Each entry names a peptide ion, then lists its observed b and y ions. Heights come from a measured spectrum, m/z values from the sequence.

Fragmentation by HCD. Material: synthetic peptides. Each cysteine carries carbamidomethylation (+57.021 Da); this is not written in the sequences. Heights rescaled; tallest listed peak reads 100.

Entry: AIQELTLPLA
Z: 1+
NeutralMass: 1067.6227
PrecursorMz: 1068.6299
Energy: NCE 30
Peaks
185.13[19] [b2];
300.19[52] [y3];
313.19[75] [b3];
413.28[19] [y4];
442.23[100] [b4];
555.31[37] [b5];
656.36[56] [b6];
769.45[10] [b7]

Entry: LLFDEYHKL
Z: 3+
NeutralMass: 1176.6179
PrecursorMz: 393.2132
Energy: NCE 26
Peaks
132.10[68] [y1];
227.18[18] [b2];
260.20[16] [y2];
345.18[7] [y5++];
397.26[22] [y3];
402.70[15] [y6++];
476.23[100] [y7++];
532.77[44] [y8++];
560.32[13] [y4];
689.36[28] [y5];
804.39[81] [y6];
951.46[26] [y7]

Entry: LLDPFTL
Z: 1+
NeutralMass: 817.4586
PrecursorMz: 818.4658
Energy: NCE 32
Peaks
132.10[1] [y1];
227.18[15] [b2];
233.15[33] [y2];
342.20[36] [b3];
380.22[14] [y3];
439.26[12] [b4];
477.27[100] [y4];
586.32[14] [b5];
592.30[22] [y5];
687.37[24] [b6]

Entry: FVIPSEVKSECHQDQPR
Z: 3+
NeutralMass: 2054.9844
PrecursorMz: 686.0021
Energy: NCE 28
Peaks
247.14[40] [b2];
272.17[2] [y2];
360.23[5] [b3];
400.23[5] [y3];
515.26[1] [y4];
642.79[3] [y10++];
643.32[4] [y5];
692.33[4] [y11++];
756.85[3] [y12++];
780.37[1] [y6];
800.36[8] [y13++];
848.89[100] [y14++];
905.43[17] [y15++];
940.41[2] [y7];
954.97[1] [y16++];
1069.45[1] [y8];
1156.48[4] [y9];
1284.57[1] [y10]

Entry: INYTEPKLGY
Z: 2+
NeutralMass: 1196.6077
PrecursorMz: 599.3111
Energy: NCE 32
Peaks
182.08[17] [y1];
228.13[58] [b2];
239.10[7] [y2];
352.19[3] [y3];
391.20[6] [b3];
480.28[10] [y4];
492.25[2] [b4];
577.33[100] [y5];
621.29[1] [b5];
706.38[12] [y6];
807.42[19] [y7];
846.44[3] [b7];
970.49[19] [y8];
1084.53[9] [y9]